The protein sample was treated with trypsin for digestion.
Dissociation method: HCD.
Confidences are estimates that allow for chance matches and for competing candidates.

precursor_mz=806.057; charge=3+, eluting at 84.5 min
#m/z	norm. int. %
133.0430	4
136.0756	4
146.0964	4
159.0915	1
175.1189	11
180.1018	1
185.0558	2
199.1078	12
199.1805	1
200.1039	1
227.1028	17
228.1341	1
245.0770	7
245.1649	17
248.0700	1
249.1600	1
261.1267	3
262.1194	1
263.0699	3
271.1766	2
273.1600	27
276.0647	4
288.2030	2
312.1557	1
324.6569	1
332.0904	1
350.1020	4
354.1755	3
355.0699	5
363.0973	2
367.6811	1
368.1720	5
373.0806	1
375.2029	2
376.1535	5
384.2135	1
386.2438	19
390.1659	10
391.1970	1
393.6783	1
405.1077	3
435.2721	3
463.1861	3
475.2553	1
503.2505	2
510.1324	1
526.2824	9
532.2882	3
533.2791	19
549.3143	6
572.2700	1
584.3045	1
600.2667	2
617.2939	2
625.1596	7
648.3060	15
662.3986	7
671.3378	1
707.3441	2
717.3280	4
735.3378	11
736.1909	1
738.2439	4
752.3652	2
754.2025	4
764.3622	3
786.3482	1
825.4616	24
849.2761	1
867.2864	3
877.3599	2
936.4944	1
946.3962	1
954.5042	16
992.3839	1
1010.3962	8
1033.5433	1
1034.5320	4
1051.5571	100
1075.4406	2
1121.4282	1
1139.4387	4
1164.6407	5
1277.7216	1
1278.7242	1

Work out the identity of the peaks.
175.12 (y(1)) | 288.20 (y(2)) | 435.27 (y(3)) | 549.31 (y(4)) | 662.40 (y(5)) | 825.46 (y(6)) | 954.50 (y(7)) | 1051.56 (y(8)) | 526.28 (y(8)^2+) | 1164.64 (y(9)) | 1277.72 (y(10)) | 533.28 (b(4)) | 648.31 (b(5)) | 735.34 (b(6)) | 1010.40 (b(8)) | 1139.44 (b(9)) | 271.18 (y(2)-17) | 532.29 (y(4)-17) | 936.49 (y(7)-18) | 1033.54 (y(8)-18) | 1034.53 (y(8)-17) | 717.33 (b(6)-18) | 877.36 (b(7)-18) | 992.38 (b(8)-18) | 1121.43 (b(9)-18) | 707.34 (a(6)) | 199.11 (PE-28 internal) | 227.10 (PE internal) | 228.13 (LN internal) | 245.08 (DE internal) | 248.07 (SC[Carbamidomethyl] internal) | 262.12 (NF internal) | 276.06 (C[Carbamidomethyl]D internal) | 363.10 (DSC[Carbamidomethyl] internal) | 375.20 (LNF internal) | 390.17 (PEY internal) | 391.20 (YLN internal) | 405.11 (C[Carbamidomethyl]DE internal) | 503.25 (IPEY internal) | 617.29 (PEYLN internal) | 764.36 (PEYLNF internal) | 133.04 (imm(C(cam))) | 136.08 (imm(Y)) | 1278.72 (y(10) M+1)

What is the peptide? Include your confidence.
[Acetyl]-VFIMDSC[Carbamidomethyl]DELIPEYLNFIR, probability 0.99